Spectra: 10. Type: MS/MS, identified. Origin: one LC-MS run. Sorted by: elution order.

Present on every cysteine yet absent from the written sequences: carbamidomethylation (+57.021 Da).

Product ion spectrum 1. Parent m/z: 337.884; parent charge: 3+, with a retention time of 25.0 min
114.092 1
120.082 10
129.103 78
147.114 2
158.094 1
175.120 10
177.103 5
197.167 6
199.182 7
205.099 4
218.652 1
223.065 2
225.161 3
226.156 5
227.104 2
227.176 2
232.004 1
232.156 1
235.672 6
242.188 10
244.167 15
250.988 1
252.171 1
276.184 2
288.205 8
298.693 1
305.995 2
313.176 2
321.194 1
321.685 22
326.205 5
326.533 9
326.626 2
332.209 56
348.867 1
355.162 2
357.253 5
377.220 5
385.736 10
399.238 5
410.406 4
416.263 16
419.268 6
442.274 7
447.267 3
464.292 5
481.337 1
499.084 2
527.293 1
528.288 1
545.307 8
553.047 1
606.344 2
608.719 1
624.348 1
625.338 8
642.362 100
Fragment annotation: [(642.362, "y5"), (332.209, "prec-NH3 3+"), (321.685, "y5 2+"), (416.263, "y3"), (385.736, "y6 2+"), (175.120, "y1"), (242.188, "b2"), (545.307, "y4"), (288.205, "y2"), (625.338, "y5-NH3"), (442.274, "y7 2+"), (419.268, "b7 2+"), (377.220, "y6-NH3 2+"), (399.238, "y3-NH3"), (226.156, "internal KP"), (225.161, "b2-NH3"), (227.104, "internal PE"), (355.162, "internal PEQ"), (528.288, "y4-NH3"), (624.348, "y5-H2O"), (158.094, "y1-NH3"), (527.293, "y4-H2O"), (298.693, "b5 2+")]
Assignment: KLKPEQIR
Match confidence: secure
Chemical formula: C45H82N14O12
Monoisotopic mass: 1010.6237 Da
Order not shown by the fragments: none

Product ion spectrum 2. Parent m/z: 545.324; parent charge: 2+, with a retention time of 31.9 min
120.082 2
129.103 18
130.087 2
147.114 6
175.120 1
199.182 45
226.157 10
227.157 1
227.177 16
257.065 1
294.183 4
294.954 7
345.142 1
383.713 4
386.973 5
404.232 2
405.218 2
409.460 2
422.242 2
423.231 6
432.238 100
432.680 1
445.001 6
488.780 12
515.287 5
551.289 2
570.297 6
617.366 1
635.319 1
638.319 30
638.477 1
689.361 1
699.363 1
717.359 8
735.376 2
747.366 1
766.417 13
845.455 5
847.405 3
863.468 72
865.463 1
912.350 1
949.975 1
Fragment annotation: [(432.238, "y7 2+"), (863.468, "y7"), (199.182, "a2"), (638.319, "y5"), (129.103, "y1-H2O"), (227.177, "b2"), (766.417, "y6"), (488.780, "y8 2+"), (226.157, "internal PK"), (717.359, "internal PKSEQF"), (147.114, "y1"), (423.231, "y7-H2O 2+"), (845.455, "y7-H2O"), (383.713, "y6 2+"), (294.183, "y2"), (130.087, "y1-NH3"), (551.289, "y4"), (120.082, "immonium F"), (405.218, "y3-NH3"), (422.242, "y3"), (404.232, "y3-H2O"), (345.142, "internal SEQ")]
Assignment: ILPKSEQFK
Match confidence: secure
Chemical formula: C51H84N12O14
Monoisotopic mass: 1088.6230 Da
Order not shown by the fragments: none

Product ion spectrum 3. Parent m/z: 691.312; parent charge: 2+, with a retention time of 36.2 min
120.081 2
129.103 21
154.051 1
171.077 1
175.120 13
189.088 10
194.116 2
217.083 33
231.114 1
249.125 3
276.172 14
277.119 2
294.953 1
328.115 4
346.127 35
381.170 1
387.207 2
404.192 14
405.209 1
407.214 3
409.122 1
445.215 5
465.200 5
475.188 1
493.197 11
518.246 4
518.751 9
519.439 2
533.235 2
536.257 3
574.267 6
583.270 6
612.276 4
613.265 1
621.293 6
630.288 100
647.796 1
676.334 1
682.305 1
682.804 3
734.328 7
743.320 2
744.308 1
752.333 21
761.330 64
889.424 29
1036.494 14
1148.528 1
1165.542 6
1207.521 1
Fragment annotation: [(630.288, "y6"), (761.330, "y7"), (346.127, "b3"), (217.083, "b2"), (889.424, "y8"), (752.333, "b6"), (276.172, "internal FK"), (1036.494, "y9"), (404.192, "y4"), (175.120, "y1"), (493.197, "b4"), (189.088, "a2"), (518.751, "y9 2+"), (734.328, "b6-H2O"), (1165.542, "y10"), (583.270, "y10 2+"), (621.293, "b5"), (574.267, "y10-H2O 2+"), (445.215, "y8 2+"), (465.200, "a4"), (328.115, "b3-H2O"), (612.276, "y6-H2O"), (682.804, "prec-NH3 2+"), (536.257, "internal Q[Deamidated]FKM"), (407.214, "internal FKM"), (249.125, "internal Q[Deamidated]F-CO"), (120.081, "immonium F"), (743.320, "y7-H2O"), (277.119, "internal Q[Deamidated]F"), (533.235, "y5"), (744.308, "y7-NH3"), (647.796, "y11 2+"), (682.305, "prec-H2O 2+"), (381.170, "y7 2+"), (613.265, "y6-NH3"), (475.188, "b4-H2O")]
Assignment: SEQ[Deamidated]FKMPEGGDR
Match confidence: secure
Chemical formula: C57H88N16O22S
Monoisotopic mass: 1380.5980 Da
Order not shown by the fragments: G9-D11

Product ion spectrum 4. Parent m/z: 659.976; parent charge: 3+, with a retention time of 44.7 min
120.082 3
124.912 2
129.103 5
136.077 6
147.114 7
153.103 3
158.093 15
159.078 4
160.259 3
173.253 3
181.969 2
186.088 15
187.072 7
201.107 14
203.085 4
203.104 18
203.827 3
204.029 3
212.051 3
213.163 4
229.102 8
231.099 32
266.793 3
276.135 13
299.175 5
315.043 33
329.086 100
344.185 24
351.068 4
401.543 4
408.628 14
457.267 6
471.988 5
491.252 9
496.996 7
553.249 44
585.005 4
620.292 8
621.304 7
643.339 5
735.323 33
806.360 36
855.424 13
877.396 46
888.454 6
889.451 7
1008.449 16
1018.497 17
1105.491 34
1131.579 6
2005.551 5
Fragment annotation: [(877.396, "y9"), (553.249, "y11 2+"), (806.360, "y8"), (1105.491, "y11"), (735.323, "y7"), (231.099, "b2"), (344.185, "b3"), (203.104, "a2"), (1008.449, "y10"), (201.107, "internal PM-CO"), (855.424, "b8-H2O"), (491.252, "y5"), (620.292, "y6"), (229.102, "internal PM"), (147.114, "y1"), (187.072, "internal GE"), (457.267, "b4"), (643.339, "b6"), (129.103, "y1-H2O"), (159.078, "internal SA"), (203.085, "internal MA")]
Assignment: TELLGEETPMAADEGSAEK
Match confidence: secure
Chemical formula: C81H132N20O35S
Monoisotopic mass: 1976.8885 Da
Order not shown by the fragments: T1-E2, G5-E6, E7-T8, G15-E18

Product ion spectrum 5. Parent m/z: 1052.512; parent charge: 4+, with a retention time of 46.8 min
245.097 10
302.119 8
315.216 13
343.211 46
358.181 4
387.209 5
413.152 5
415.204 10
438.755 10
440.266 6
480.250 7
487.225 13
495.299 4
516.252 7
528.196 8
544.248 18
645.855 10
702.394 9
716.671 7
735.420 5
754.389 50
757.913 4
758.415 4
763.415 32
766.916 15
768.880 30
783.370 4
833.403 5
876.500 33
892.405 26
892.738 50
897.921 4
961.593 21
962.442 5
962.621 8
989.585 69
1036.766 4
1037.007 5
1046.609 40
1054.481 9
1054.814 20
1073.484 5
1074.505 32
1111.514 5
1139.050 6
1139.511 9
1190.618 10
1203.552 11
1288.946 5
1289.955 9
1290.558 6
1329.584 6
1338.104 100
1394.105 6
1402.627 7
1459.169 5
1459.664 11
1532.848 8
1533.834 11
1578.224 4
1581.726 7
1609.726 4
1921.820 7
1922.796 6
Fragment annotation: [(1338.104, "y24 2+"), (989.585, "b9"), (754.389, "y7"), (892.738, "y24 3+ M+1"), (343.211, "b3"), (1046.609, "b10"), (876.500, "b8"), (763.415, "b7"), (1074.505, "y19 2+"), (768.880, "y14 2+"), (892.405, "y24 3+"), (961.593, "a9"), (1054.814, "y28 3+ M+1"), (766.916, "b14 2+"), (315.216, "a3"), (487.225, "internal PM[Oxidation]LE"), (1203.552, "y21 2+"), (1459.664, "y26 2+ M+1"), (245.097, "internal PM[Oxidation]"), (645.855, "b12 2+"), (415.204, "internal IGPM[Oxidation]"), (438.755, "b8 2+"), (702.394, "b13 2+"), (1054.481, "y28 3+"), (302.119, "internal GPM[Oxidation]"), (528.196, "internal PGDEE"), (716.671, "y19 3+"), (1402.627, "y25 2+"), (1329.584, "y24-NH3 2+"), (1394.105, "y25-NH3 2+"), (440.266, "b4"), (1073.484, "y29 3+"), (735.420, "a7"), (1459.169, "y26 2+"), (1288.946, "y35 3+"), (833.403, "y15 2+"), (758.415, "b14-H2O 2+ M+1"), (495.299, "b9 2+"), (897.921, "y16 2+"), (757.913, "b14-H2O 2+"), (1609.726, "y29 2+"), (358.181, "internal PM[Oxidation]L")]
Assignment: RSVPPPELIGPM[Oxidation]LEPGDEEPQQEEPPTESRDPAPGQER
Match confidence: probable
Chemical formula: C178H280N50O66S
Monoisotopic mass: 4205.9811 Da
Order not shown by the fragments: R1-V3, P5-E7, P11-M12, P15-D17, P20-Q22, P25-D31, P32-R38

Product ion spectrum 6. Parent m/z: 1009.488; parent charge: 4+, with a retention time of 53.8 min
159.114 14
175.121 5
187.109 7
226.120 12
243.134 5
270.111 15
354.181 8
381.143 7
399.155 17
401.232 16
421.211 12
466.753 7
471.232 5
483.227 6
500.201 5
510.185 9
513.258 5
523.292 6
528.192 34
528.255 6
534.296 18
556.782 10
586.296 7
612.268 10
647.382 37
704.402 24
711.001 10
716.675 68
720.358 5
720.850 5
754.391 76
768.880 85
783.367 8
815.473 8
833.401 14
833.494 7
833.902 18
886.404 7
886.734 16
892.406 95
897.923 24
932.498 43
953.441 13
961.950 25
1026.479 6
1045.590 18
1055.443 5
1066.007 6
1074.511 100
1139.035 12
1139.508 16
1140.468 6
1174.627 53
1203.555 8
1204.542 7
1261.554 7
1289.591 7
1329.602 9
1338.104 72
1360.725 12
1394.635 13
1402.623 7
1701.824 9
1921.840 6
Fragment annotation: [(1074.511, "y19 2+"), (892.406, "y24 3+"), (768.880, "y14 2+"), (754.391, "y7"), (1338.104, "y24 2+"), (716.675, "y19 3+"), (647.382, "internal PPPELI"), (961.950, "y17 2+"), (897.923, "y16 2+"), (833.902, "y15 2+ M+1"), (534.296, "internal PPPEL"), (399.155, "internal EPGD"), (270.111, "internal PGD"), (833.401, "y15 2+"), (159.114, "a2"), (953.441, "y17-NH3 2+"), (226.120, "internal PQ"), (1139.035, "y20 2+"), (1360.725, "b13"), (421.211, "internal PPPE"), (612.268, "internal PQQEE"), (556.782, "y10 2+"), (1329.602, "y24-NH3 2+"), (1203.555, "y21 2+"), (354.181, "internal PQQ"), (815.473, "b8-H2O"), (586.296, "y5"), (187.109, "b2"), (1289.591, "y23 2+"), (1402.623, "y25 2+"), (483.227, "internal EPQQ"), (1066.007, "y19-NH3 2+"), (243.134, "internal EL"), (720.358, "y13 2+"), (471.232, "y4-H2O"), (513.258, "y9 2+"), (175.121, "y1")]
Assignment: SVPPPELIGPMLEPGDEEPQQEEPPTESRDPAPGQER
Match confidence: probable
Chemical formula: C172H268N46O64S
Monoisotopic mass: 4033.8851 Da
Order not shown by the fragments: S1-V2, P3-L12, G15-D16, P19-Q20, P25-E27, R29-D30, P31-A32, P33-E36

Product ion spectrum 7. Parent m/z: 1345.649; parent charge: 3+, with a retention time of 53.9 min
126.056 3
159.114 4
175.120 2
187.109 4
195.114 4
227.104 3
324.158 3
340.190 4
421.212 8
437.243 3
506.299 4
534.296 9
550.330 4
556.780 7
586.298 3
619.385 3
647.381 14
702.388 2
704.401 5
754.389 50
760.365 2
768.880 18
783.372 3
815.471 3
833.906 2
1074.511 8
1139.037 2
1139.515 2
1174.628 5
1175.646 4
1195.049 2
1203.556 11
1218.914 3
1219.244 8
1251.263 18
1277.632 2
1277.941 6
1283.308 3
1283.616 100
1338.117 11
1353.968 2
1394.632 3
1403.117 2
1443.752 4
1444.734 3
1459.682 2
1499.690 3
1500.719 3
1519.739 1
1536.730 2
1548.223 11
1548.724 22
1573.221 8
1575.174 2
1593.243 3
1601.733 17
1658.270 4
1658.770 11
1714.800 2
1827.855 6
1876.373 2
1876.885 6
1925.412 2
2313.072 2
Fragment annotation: [(1283.616, "y35 3+"), (754.389, "y7"), (768.880, "y14 2+"), (1251.263, "y34 3+"), (1601.733, "y29 2+"), (647.381, "internal PPPELI"), (1658.770, "y30 2+ M+1"), (1203.556, "y21 2+"), (1338.117, "y24 2+"), (534.296, "internal PPPEL"), (421.212, "internal PPPE"), (1573.221, "y28 2+"), (1074.511, "y19 2+"), (556.780, "y10 2+"), (1876.885, "y34 2+ M+1"), (1827.855, "y33 2+"), (340.190, "internal PEL"), (550.330, "internal PPELI"), (159.114, "a2"), (1658.270, "y30 2+"), (187.109, "b2"), (586.298, "y5"), (437.243, "internal PPEL"), (1593.243, "y29-NH3 2+"), (324.158, "internal PPE"), (815.471, "b8-H2O"), (1195.049, "y21-NH3 2+"), (175.120, "y1"), (1139.037, "y20 2+"), (1876.373, "y34 2+"), (702.388, "b7-H2O"), (760.365, "y14-NH3 2+"), (1714.800, "y31 2+"), (1536.730, "y14"), (1519.739, "y14-NH3")]
Assignment: SVPPPELIGPMLEPGDEEPQQEEPPTESRDPAPGQER
Match confidence: probable
Chemical formula: C172H268N46O64S
Monoisotopic mass: 4033.8851 Da
Order not shown by the fragments: S1-V2, P5-E6, P10-E13, P14-D16, P19-E23, P24-E27, S28-D30, P31-A32, P33-E36

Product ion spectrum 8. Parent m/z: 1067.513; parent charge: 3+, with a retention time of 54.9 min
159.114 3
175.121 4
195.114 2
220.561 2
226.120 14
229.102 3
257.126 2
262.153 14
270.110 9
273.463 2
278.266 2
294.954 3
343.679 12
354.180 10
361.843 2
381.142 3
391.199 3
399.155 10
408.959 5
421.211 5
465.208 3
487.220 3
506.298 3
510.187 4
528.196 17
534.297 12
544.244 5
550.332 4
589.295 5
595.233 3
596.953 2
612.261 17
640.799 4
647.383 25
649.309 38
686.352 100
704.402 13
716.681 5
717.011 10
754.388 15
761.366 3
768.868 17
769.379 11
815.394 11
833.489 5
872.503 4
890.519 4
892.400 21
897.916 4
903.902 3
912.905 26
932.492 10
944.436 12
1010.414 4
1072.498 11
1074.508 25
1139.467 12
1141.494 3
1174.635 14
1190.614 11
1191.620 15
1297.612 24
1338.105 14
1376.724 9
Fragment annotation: [(686.352, "y6"), (649.309, "y11 2+"), (912.905, "y16 2+"), (647.383, "internal PPPELI"), (1297.612, "y11"), (528.196, "internal PGDEE"), (262.153, "y2"), (226.120, "internal PQ"), (343.679, "y6 2+"), (944.436, "y8"), (534.297, "internal PPPEL"), (1072.498, "y9"), (815.394, "y7"), (399.155, "internal EPGD"), (354.180, "internal PQQ"), (1376.724, "b13"), (270.110, "internal PGD"), (421.211, "internal PPPE"), (589.295, "y5"), (833.489, "b8"), (640.799, "y11-NH3 2+"), (550.332, "internal PPELI"), (175.121, "y1"), (391.199, "y3"), (903.902, "y16-H2O 2+"), (159.114, "a2"), (257.126, "internal QQ"), (195.114, "internal PP")]
Assignment: SVPPPELIGPM[Oxidation]LEPGDEEPQQEEPPTESR
Match confidence: probable
Chemical formula: C137H214N34O52S
Monoisotopic mass: 3199.4867 Da
Order not shown by the fragments: S1-I8, G9-E13, P14-E18, P19-Q20, P25-T26

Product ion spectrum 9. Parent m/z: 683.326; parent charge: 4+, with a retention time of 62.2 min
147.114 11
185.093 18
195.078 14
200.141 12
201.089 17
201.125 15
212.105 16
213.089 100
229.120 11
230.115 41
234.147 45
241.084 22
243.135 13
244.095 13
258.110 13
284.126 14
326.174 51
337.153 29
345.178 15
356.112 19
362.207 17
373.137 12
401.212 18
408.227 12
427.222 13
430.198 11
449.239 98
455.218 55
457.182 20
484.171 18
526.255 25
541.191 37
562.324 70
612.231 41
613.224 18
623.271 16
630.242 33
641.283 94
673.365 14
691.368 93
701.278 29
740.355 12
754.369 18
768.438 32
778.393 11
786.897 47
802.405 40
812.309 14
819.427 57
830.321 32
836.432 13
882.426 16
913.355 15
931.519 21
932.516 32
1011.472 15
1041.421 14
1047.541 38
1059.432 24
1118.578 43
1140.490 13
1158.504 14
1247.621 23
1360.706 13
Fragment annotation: [(213.089, "internal PD"), (449.239, "y4"), (641.283, "internal PDLEAD"), (691.368, "y6"), (562.324, "y5"), (819.427, "y7"), (455.218, "internal PDLE"), (326.174, "internal PDL"), (786.897, "y14 2+"), (234.147, "y2"), (1118.578, "y10"), (612.231, "b6-H2O"), (230.115, "internal TQ"), (802.405, "y7-NH3"), (1047.541, "y9"), (541.191, "b5-H2O"), (630.242, "b6"), (932.516, "y8"), (830.321, "b8"), (701.278, "b7"), (526.255, "internal PDLEA"), (1059.432, "b10"), (1247.621, "y11"), (241.084, "b2-H2O"), (356.112, "b3-H2O"), (401.212, "y7-H2O 2+"), (484.171, "b4-H2O"), (185.093, "internal PD-CO"), (201.089, "internal AE"), (362.207, "y3"), (212.105, "internal TQ-H2O"), (345.178, "y3-NH3"), (913.355, "b9-H2O"), (201.125, "internal LS"), (1041.421, "b10-H2O"), (812.309, "b8-H2O"), (1158.504, "b11"), (1140.490, "b11-H2O"), (836.432, "y15 2+"), (258.110, "internal QE"), (243.135, "internal LE"), (1360.706, "y12"), (244.095, "internal DQ"), (373.137, "internal EDQ"), (430.198, "internal AETQ"), (229.120, "internal DL"), (147.114, "y1")]
Assignment: EEDQGAAETQVPDLEADLQELSQSK
Match confidence: secure
Chemical formula: C112H180N30O49
Monoisotopic mass: 2729.2515 Da
Order not shown by the fragments: E1-A6, T9-Q10, P12-D13

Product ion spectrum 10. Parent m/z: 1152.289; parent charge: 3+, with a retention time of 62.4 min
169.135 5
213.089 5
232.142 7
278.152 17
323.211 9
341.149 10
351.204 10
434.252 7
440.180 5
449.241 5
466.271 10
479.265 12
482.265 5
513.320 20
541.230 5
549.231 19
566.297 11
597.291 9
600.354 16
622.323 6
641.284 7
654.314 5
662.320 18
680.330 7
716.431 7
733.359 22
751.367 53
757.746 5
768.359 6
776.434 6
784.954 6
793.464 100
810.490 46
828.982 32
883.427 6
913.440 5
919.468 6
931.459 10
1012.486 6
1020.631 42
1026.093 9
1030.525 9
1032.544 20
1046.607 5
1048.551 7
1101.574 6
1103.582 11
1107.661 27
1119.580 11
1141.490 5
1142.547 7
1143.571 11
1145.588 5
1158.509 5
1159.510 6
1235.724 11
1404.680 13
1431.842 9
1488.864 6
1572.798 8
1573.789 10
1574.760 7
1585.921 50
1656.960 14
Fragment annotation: [(793.464, "y16 2+"), (751.367, "b8"), (1585.921, "y16"), (810.490, "y8"), (1020.631, "y10"), (828.982, "y17 2+"), (1107.661, "y11"), (733.359, "b8-H2O"), (1032.544, "b11"), (513.320, "y5"), (549.231, "b6-H2O"), (662.320, "b7-H2O"), (600.354, "y6"), (1656.960, "y17"), (1404.680, "b15"), (479.265, "internal PGPVQ"), (1235.724, "y12"), (1103.582, "b12"), (566.297, "internal PGPVQS"), (466.271, "internal PPTVA"), (341.149, "internal PAGD"), (351.204, "internal PGPV"), (1026.093, "y21 2+"), (597.291, "internal PALAED"), (1431.842, "y14"), (680.330, "b7"), (716.431, "y14 2+"), (232.142, "y2"), (1488.864, "y15"), (784.954, "y16-NH3 2+"), (919.468, "b10"), (482.265, "internal PALAE")]
Assignment: EPPAGDLAPALAEDGPPTVAPGPVQSPLPLSPLAGR
Match confidence: probable
Chemical formula: C155H248N40O49
Monoisotopic mass: 3453.8144 Da
Order not shown by the fragments: E1-L7, P9-A10, E13-G15, P16-V19, P23-V24, P27-L28, P29-L30, P32-A34, G35-R36

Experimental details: The specimen is from Homo sapiens. The protein sample was treated with trypsin for digestion. Fragmentation: HCD.